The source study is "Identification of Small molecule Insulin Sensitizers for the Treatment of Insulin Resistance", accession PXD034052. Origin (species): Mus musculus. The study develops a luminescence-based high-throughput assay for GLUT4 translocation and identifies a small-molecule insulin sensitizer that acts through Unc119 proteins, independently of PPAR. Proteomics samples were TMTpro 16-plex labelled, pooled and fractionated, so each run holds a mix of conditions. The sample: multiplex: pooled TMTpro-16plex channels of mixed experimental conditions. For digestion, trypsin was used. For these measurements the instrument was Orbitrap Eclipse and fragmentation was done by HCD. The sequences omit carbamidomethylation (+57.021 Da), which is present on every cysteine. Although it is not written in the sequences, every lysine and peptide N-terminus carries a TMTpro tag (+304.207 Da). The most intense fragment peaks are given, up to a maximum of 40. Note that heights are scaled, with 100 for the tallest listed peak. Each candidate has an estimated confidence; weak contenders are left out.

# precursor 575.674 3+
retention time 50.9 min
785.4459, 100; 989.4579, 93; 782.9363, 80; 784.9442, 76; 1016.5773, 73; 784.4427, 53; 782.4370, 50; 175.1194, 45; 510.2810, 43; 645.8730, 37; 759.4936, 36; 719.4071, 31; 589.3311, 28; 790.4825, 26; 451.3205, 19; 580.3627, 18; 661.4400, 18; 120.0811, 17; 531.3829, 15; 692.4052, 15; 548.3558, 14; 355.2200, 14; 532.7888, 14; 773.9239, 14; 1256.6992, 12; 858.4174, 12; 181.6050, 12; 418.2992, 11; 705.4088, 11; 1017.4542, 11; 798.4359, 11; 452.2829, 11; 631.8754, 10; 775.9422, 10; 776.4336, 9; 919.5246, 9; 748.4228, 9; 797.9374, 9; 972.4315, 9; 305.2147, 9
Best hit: FTRPEEIIFLR (confidence 0.99)
PTMs: only the fixed ones
Bonds covered: 9 of 10
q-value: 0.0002
From protein: Fibulin-1 (Fbln1, Q08879)
Order not fixed by the main ion series: T2-R3
Peak annotations:
- Imm-F, 120.08
- y1, 175.12
- intact tag, 305.21
- b3(2+), 355.22
- b1, 452.28
- b6(2+), 532.79
- y4, 548.36
- b7(2+), 589.33
- b8(2+), 645.87
- y5, 661.44
- b3-NH3, 692.41
- b9(2+), 719.41
- b10(2+), 775.94
- y6, 790.48
- y7, 919.52
- y8, 1016.58
- y10-NH3, 1256.70